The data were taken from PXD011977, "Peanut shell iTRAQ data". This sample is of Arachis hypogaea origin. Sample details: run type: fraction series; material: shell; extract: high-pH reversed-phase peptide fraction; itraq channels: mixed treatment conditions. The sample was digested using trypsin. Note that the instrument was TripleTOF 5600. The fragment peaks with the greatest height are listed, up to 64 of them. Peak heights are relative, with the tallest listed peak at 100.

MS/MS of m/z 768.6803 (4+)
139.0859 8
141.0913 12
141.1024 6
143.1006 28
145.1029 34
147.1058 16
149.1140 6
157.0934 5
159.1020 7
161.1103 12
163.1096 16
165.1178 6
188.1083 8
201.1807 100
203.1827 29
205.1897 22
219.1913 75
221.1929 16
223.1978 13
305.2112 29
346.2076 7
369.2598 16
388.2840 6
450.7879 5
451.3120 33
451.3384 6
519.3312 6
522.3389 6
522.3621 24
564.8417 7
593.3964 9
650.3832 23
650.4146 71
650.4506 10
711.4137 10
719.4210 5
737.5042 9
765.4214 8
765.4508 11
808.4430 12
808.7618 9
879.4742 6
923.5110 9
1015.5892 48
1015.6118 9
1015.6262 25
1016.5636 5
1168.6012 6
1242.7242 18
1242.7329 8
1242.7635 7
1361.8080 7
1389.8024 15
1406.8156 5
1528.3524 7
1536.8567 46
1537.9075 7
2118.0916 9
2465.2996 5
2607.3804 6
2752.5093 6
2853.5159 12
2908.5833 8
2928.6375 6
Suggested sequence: (itraq8)-K(itraq8)YDLNFK(itraq8)EENNNGAAK(itraq8) (99%)
Modified residues: an iTRAQ 8-plex tag on the N-terminus, an iTRAQ 8-plex tag on K1, an iTRAQ 8-plex tag on K7 and an iTRAQ 8-plex tag on K16; Formula: C108[13C]28H219N35[15N]4O40; Precursor mass error: -6.5 ppm; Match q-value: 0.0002
Peak labels: 305.2112 is cleaved tag | 369.2598 is b1++ | 450.7879 is b2++ | 451.3120 is y1 | 522.3621 is y2 | 564.8417 is b4++ | 593.3964 is y3 | 650.4146 is y4 | 737.5042 is b1 | 1015.6118 is b3 | 1242.7329 is b5 | 1361.8080 is a6 | 1389.8024 is b6